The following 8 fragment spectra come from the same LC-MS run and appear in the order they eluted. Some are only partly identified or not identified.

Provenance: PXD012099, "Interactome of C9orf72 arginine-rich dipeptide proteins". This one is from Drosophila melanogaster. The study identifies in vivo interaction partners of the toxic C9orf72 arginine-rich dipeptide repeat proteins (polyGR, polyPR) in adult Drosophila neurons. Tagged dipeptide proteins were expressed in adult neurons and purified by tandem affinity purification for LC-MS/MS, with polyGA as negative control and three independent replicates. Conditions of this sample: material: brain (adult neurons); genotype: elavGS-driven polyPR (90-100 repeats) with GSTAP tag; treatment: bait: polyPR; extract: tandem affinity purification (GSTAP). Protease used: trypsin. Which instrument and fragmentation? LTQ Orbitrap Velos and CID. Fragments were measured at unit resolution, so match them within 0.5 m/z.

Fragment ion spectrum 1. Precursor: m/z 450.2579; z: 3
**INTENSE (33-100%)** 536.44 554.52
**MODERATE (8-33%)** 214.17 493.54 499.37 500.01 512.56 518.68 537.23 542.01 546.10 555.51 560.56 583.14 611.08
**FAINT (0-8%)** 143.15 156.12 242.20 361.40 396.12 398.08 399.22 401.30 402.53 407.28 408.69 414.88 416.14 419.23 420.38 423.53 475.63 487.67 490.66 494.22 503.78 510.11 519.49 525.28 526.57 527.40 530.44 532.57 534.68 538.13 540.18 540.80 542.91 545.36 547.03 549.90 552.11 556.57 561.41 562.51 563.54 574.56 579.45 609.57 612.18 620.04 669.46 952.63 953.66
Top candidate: (cam)-ALAELSKPTPKH [moderate]
Measured neutral mass: 1347.752 Da
Ions assigned: y1 = 156.12; a2 = 214.17; b2 = 242.20; y9(2+) = 518.68; y10(2+) = 554.52; y5 = 579.45; y11(2+) = 611.08

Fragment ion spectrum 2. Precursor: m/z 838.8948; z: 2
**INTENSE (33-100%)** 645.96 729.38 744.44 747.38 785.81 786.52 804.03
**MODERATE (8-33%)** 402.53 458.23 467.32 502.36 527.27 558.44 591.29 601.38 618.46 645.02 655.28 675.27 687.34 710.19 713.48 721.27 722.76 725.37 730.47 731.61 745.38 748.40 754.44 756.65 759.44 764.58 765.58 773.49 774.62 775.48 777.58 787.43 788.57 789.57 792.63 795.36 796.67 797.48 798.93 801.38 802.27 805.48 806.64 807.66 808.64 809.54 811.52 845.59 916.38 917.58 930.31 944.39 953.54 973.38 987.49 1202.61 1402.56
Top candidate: (cam)-LSEASQAADESERAR [moderate]
Measured neutral mass: 1675.775 Da
Ions assigned: y3 = 402.53; b4 = 458.23; y8(2+) = 467.32; b5-H2O = 527.27; y5-NH3 or y11-H2O(2+) = 601.38; y5 = 618.46; y12(2+) = 645.96; b6-H2O = 655.28; y6-H2O = 729.38; b7 = 744.44; y6 = 747.38; y6 M+1 = 748.40; b8-H2O = 797.48; b9 = 930.31; y9-NH3 = 987.49; y11-NH3 = 1202.61

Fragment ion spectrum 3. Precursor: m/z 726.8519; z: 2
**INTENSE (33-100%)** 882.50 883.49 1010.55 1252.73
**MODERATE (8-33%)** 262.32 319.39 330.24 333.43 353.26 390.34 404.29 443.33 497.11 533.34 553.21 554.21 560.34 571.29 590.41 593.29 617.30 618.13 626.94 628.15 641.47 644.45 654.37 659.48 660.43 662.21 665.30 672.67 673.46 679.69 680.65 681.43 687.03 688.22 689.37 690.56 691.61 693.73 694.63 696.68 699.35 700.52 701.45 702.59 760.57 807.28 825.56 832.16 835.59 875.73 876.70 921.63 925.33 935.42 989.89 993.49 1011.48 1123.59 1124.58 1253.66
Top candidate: TVELQYE(cam)EAASR [weak]; else TVELQYEE(cam)AASR [very weak]
Localization is not certain.
Measured neutral mass: 1451.689 Da
Ions assigned for the leading candidate: y2 = 262.32; b3 = 330.24; y4 = 404.29; b4 = 443.33; y5 = 533.34; b5 = 571.29; y10(2+) = 626.94; y7 = 882.50; y7 M+1 = 883.49; y8-NH3 = 993.49; y8 = 1010.55; y8 M+1 = 1011.48; y9 = 1123.59; y9 M+1 = 1124.58; y10 = 1252.73; y10 M+1 = 1253.66

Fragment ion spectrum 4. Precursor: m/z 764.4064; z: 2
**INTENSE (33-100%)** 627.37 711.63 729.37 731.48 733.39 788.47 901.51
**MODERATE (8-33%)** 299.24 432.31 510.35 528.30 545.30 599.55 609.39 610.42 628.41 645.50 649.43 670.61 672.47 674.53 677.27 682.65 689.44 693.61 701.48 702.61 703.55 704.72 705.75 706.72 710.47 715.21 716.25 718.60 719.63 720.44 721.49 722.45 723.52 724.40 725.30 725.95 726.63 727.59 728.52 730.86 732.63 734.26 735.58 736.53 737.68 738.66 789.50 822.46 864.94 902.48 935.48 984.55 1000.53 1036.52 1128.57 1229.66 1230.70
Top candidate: (cam)-LQTQVIGGELQER [weak]
Measured neutral mass: 1526.798 Da
Ions assigned: b2 = 299.24; y3 = 432.31; b4-H2O = 510.35; b4 = 528.30; y4 = 545.30; b5-H2O = 609.39; b5 = 627.37; b5 M+1 = 628.41; b6-H2O = 722.45; b6-NH3 = 723.52; y6 = 731.48; y6 M+1 = 732.63; y7 = 788.47; y7 M+1 = 789.50; y8 = 901.51; y8 M+1 = 902.48; y9 = 1000.53; y10 = 1128.57; y11 = 1229.66; y11 M+1 = 1230.70

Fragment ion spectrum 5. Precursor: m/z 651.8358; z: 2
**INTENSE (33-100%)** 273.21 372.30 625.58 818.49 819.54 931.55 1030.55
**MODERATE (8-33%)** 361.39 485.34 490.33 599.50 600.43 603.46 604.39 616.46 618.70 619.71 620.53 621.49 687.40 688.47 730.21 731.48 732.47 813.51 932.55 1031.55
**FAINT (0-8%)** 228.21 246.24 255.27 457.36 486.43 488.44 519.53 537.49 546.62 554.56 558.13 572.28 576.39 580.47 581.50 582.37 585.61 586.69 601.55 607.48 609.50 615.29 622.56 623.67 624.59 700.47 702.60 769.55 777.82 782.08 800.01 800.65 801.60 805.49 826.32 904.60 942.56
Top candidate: (cam)-SQVISQLEDAR [moderate]
Measured neutral mass: 1301.657 Da
Ions assigned: y2-H2O = 228.21; y2 = 246.24; b2-H2O = 255.27; b2 = 273.21; y3 = 361.39; b3 = 372.30; b4 = 485.34; b4 M+1 = 486.43; y4 = 490.33; b5 = 572.28; y5 = 603.46; y5 M+1 = 604.39; b6 = 700.47; y6 = 731.48; y6 M+1 = 732.47; b7 = 813.51; y7 = 818.49; y7 M+1 = 819.54; y8 = 931.55; y8 M+1 = 932.55; b8 = 942.56; y9 = 1030.55; y9 M+1 = 1031.55

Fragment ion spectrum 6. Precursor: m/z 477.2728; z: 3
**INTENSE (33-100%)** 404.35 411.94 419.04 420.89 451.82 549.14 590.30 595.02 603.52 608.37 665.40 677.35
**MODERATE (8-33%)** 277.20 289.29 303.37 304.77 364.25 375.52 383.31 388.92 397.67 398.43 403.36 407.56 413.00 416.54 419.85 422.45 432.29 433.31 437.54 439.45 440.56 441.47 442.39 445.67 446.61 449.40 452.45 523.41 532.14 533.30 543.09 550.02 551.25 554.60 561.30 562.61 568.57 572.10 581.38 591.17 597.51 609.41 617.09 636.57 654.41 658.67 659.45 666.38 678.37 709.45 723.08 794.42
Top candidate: IKPLAIE(cam)GFGEAK [moderate]
Measured neutral mass: 1428.797 Da
Ions assigned: y6(2+) = 304.77; y4 = 404.35; b7(2+) = 411.94; b8(2+) = 440.56; b4 = 452.45; b5 = 523.41; y11(2+) = 595.02; y6 = 608.37; y6 M+1 = 609.41; b6 = 636.57; y7 = 794.42

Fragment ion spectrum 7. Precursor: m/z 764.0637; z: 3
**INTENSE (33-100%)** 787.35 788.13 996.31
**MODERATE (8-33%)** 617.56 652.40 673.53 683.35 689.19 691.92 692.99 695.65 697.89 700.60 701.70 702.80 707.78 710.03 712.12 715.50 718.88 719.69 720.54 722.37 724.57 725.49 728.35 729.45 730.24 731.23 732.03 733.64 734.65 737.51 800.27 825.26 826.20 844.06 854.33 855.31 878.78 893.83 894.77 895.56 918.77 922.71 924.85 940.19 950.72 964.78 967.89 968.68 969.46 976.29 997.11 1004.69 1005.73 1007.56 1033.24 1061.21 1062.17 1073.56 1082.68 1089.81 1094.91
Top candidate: VAEGM(ox)TLPELGYTQD(cam)KIVPR [very weak]; else VAEGM(ox)TLPELGYTQDK(cam)IVPR [very weak]; else VAEGM(ox)TLPE(cam)LGYTQDKIVPR [very weak]
Localization is not certain.
Measured neutral mass: 2289.169 Da
Ions assigned for the leading candidate: y10(2+) = 617.56; y13(2+) = 787.35; y17(2+) = 996.31

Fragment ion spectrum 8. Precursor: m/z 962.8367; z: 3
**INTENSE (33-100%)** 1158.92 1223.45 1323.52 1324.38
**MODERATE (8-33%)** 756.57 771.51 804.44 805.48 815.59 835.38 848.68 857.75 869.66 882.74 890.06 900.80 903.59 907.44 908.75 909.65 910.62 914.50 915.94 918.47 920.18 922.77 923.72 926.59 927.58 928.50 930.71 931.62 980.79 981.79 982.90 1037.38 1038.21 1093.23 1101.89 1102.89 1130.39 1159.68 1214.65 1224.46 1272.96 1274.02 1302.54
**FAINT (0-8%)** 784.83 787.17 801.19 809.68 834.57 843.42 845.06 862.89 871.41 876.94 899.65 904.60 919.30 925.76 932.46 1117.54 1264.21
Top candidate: IQTVENELDQTQE(cam)ALTLVTGKLEEK [very weak]; else IQTVENELD(cam)QTQEALTLVTGKLEEK [very weak]
Localization is not certain.
Measured neutral mass: 2885.488 Da
Ions assigned for the leading candidate: y7 = 804.44; y8 = 903.59; y17(2+) = 980.79; y18(2+) = 1037.38; y19(2+) = 1101.89; y10 = 1117.54; y20(2+) = 1158.92; y21(2+) = 1223.45; y22(2+) = 1272.96; y23(2+) = 1323.52